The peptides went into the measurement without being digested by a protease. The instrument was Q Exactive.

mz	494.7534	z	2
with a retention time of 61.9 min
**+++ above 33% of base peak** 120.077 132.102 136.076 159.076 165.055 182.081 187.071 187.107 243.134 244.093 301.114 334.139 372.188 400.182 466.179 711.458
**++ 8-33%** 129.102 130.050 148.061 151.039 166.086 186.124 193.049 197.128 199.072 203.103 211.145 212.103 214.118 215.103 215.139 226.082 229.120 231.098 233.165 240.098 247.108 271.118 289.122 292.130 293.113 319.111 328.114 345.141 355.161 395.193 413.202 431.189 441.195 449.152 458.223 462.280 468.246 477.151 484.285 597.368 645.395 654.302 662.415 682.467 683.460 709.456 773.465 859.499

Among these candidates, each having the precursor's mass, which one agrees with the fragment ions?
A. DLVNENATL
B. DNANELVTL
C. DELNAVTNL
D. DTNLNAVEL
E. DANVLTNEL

It's E: DANVLTNEL. Matched b and y fragment ions: 2 for A, 2 for B, 1 for C, 1 for D and 4 for E.

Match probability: 95%
Ions assigned: 132.102 is y1; 187.071 is b2; 301.114 is b3; 400.182 is b4; 243.134 is y2-H2O; 458.223 is y4-H2O; 159.076 is a2; 372.188 is a4; 345.141 is internal TNE